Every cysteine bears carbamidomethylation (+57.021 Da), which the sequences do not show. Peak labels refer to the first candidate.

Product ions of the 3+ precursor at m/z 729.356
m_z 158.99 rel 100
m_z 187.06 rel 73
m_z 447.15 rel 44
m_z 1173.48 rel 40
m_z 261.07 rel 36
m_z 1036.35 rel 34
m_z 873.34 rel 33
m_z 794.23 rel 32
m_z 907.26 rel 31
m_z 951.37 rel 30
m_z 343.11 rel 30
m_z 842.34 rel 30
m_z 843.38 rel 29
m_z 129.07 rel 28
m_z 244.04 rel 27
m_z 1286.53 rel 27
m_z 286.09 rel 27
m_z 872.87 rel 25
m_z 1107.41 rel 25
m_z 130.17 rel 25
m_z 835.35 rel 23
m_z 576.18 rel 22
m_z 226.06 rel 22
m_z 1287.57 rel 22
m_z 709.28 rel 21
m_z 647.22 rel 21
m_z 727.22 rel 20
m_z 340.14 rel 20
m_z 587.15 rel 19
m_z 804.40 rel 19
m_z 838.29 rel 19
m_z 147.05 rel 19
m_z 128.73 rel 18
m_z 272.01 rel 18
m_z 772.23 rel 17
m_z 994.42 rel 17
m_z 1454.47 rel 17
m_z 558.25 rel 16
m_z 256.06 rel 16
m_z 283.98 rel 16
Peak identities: {"147.05": "y_1 +K", "261.07": "y_2 +N", "447.15": "y_3 +W", "576.18": "y_4 +E", "647.22": "y_5 +A", "794.23": "y_6 +F", "907.26": "y_7 +I", "1036.35": "y_8 +E", "1173.48": "y_9 +H", "587.15": "y_9(2+)", "1286.53": "y_10 +L", "873.34": "y_14(2+)", "951.37": "y_16(2+) +GV", "187.06": "b_2 +N[Deamidated]A", "286.09": "b_3 +V", "343.11": "b_4 +G", "772.23": "b_8", "129.07": "y_1-H2O", "244.04": "y_2-NH3", "558.25": "y_4-H2O", "158.99": "Imm-W", "1287.57": "y_10 M+1"}
What it could be:
- N[Deamidated]AVGVSNEQLHEIFAEWNK	near certain
Modifications: deamidation on N1; Chemical formula: C97H144N26O32; Monoisotopic mass: 2185.0440 Da; Intensity explained: 66%; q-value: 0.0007; Protein match: 6-phosphogluconate dehydrogenase, decarboxylating (Tery_1834, Q114I4); Location: 206-224; Order not fixed by the main ion series: N1-A2, S6-E8

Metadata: The sample derives from Trichodesmium erythraeum IMS101. Digestion was done with trypsin. Measured on Orbitrap Fusion. Fragment tolerance: 0.5 m/z.